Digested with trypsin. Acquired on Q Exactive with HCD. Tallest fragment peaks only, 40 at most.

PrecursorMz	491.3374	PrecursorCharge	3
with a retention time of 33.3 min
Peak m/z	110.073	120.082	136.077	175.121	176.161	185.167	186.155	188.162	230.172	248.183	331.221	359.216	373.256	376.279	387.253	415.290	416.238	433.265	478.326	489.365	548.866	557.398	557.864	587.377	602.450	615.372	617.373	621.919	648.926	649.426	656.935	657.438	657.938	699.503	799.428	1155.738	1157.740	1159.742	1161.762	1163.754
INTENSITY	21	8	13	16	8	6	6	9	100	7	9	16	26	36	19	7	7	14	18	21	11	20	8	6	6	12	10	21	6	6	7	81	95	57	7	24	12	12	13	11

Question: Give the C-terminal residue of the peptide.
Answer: Lysine, i.e. K.

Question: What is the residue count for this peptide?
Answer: It contains 7 residues.

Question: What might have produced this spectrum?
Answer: (tmt)-EGK(tmt)PLLK(tmt) (0.99)

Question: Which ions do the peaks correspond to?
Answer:
y1	376.279
y2	489.365
y3	602.450
y4	699.503
y6(2+)	557.398
b1	359.216
b2	416.238
b3(2+)	387.253
b6(2+)	548.866
a1	331.221
cleaved tag	230.172

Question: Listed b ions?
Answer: b1, b2, b3 and b6.

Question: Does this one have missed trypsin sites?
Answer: No missed cleavages.

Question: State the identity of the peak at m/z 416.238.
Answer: That's b2 at m/z 416.238, in other words the first 2 residues (EG), charge 1+.

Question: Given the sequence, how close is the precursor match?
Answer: Taking 491.3320 as the calculated m/z, the error equals +10.9 ppm.